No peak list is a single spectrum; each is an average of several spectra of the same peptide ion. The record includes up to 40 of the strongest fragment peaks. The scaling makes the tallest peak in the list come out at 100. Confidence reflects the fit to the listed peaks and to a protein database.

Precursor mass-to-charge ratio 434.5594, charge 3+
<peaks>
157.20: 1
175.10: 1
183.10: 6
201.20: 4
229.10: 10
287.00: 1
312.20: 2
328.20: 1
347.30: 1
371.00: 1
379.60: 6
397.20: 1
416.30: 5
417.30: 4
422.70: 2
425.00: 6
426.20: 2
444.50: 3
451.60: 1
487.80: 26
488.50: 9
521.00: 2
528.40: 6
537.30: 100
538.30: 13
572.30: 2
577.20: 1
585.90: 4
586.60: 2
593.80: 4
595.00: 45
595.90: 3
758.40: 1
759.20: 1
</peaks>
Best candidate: LDVSEWFIHR
Est. probability: 0.99
Alternative assignments: none close
Modifications: none
Elemental formula: C61H88N16O16
Stretches of unproven order: F7-I8, H9-R10
Annotation: a2 = 201.20; b2 = 229.10; y2 = 312.20; y5++ = 379.60; y6++ = 444.50; y7++ = 487.80; y8-H2O++ = 528.40; y8++ = 537.30; y4 = 572.30; y9-H2O++ = 585.90; y9++ = 595.00; y5 = 758.40

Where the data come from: The origin of the sample is Schizosaccharomyces pombe. Method used for fragmentation: CID. Expect fragment mass errors of up to 0.5 m/z.